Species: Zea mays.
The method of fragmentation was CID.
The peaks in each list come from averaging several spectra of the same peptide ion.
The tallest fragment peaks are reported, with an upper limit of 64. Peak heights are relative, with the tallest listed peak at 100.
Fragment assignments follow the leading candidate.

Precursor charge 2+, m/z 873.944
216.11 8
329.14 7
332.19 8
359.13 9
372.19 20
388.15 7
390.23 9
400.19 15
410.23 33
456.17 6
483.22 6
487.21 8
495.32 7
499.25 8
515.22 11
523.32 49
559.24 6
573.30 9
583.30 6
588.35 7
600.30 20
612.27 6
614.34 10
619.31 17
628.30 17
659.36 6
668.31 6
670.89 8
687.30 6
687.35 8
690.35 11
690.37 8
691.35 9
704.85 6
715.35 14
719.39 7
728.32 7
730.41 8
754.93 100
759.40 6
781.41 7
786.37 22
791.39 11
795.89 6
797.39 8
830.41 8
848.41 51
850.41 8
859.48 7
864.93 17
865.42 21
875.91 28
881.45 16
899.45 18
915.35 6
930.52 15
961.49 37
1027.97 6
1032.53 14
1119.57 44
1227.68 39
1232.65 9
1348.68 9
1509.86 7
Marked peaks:
- 332.19: y4
- 619.31: y6 +TW
- 690.35: y7 +A
- 791.39: y8 +T
- 848.41: y9 +G
- 961.49: y10 +L
- 1032.53: y11 +A
- 1119.57: y12 +S
- 1232.65: y13 +I
- 795.89: y16(2+) +GWD
- 400.19: b4
- 515.22: b5 +D
- 628.30: b6 +I
- 786.37: b8 +SA
- 899.45: b9 +L
- 830.41: y9-18
- 881.45: b9-18
- 372.19: a4
- 600.30: a6
- 864.93: precursor-18(2+)
- 865.42: precursor-17(2+)
- 359.13: internal GWD
Peptide candidates:
1. GVGWDISALGTATWGGAK (0.99)
Chemical formula: C79H119N21O24
Stretches of unproven order: G1-V2, G3-W4, T13-W14, G15-K18